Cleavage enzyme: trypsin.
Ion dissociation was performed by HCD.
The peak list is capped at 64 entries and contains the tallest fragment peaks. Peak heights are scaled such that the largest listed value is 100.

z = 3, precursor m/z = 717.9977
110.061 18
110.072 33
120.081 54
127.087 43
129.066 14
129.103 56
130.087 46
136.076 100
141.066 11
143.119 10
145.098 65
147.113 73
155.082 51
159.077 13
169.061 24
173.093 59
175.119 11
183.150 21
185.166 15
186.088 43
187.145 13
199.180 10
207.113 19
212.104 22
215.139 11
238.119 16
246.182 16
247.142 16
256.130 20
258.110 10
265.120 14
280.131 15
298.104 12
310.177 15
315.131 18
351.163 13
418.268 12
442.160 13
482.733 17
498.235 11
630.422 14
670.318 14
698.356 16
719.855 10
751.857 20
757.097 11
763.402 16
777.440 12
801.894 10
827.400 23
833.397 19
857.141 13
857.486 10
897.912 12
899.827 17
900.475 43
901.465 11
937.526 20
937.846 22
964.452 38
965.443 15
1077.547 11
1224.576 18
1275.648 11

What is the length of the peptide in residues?
Number of residues: 18.

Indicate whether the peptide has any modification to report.
Yes. Modification(s): oxidation on M14.

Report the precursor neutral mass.
Taking the proton mass 1.00728 off the m/z and then multiplying by 3 gives 2150.971 Da.

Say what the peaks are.
y1 147.113, y2 246.182, y6 698.356, y7 827.400, y8 964.452, y8 2+ 482.733, y9 1077.547, y11 2+ 670.318, y12 2+ 751.857, y13 2+ 833.397, y14 2+ 897.912, b2 173.093, y1-H2O 129.103, y1-NH3 130.087, y7-CH4SO 763.402, y11-CH4SO 1275.648, y12-CH4SO 2+ 719.855, b2-H2O 155.082, b3-H2O 212.104, a2 145.098, int TG-H2O 141.066, int TG 159.077, int GQ 186.088, int QE 258.110, int GQE 315.131, int YYD 442.160, imm. H 110.072, imm. F 120.081, imm. Y 136.076

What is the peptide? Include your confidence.
ATGQEYYDFLHEFM(ox)SAVK
Confidence in the match: 99%
Next best: none in contention

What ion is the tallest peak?
m/z 136.076 is due to imm. Y, that is, the immonium ion of tyrosine.

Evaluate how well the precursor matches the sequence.
With a calculated m/z of 717.9946, the error comes to +4.3 ppm.